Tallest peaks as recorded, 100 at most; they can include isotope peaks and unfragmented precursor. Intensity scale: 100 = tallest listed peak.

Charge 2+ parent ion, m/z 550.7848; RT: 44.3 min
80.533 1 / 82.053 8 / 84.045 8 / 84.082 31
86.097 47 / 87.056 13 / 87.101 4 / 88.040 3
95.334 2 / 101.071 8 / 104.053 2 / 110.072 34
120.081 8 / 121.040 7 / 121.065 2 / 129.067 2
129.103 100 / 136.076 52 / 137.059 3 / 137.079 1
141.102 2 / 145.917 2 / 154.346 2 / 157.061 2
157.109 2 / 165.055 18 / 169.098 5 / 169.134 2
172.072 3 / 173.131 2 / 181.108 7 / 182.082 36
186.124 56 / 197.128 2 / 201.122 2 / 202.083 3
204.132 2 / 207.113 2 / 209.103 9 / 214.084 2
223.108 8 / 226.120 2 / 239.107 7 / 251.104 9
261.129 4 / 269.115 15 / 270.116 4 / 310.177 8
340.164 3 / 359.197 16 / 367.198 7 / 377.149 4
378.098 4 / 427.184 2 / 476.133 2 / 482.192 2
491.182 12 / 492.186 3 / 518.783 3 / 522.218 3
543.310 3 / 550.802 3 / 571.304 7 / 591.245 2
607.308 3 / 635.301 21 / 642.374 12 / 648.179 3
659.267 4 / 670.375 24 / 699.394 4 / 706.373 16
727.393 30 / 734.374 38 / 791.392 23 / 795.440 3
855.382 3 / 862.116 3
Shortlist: {"RMSM(+15.99)LVGKY": "55%", "RM(+15.99)SMLVGKY": "40%"}
The site of the modification is ambiguous.
Source protein: Colorectal mutant cancer protein (MCC, P23508)
Position in protein: 430-438
Fragment annotation, taking the likeliest candidate:
imm(K-NH3): 84.08
imm(L/I): 86.10
imm(L/I) M+1: 87.10
imm(M): 104.05
imm(Y): 136.08
imm(Y) M+1: 137.08
y1: 182.08
y2: 310.18
y3: 367.20
prec-CH4SO^2: 518.78
b4: 522.22
b5-CH4SO: 571.30
a5: 607.31
b5: 635.30
b6-CH4SO: 670.38
a6: 706.37
b7-CH4SO: 727.39
b6: 734.37
b7: 791.39

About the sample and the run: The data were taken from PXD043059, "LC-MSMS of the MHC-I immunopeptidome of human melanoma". Sample species: Homo sapiens. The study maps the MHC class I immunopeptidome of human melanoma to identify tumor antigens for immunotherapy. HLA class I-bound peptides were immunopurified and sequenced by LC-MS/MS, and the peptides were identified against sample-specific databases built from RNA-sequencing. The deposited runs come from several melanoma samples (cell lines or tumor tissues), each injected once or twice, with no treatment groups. Sample details: extract: MHC class I immunoprecipitated peptides. A protease was not used on the sample before the peptides were measured. Tandem mass spectra were obtained on orbitrap.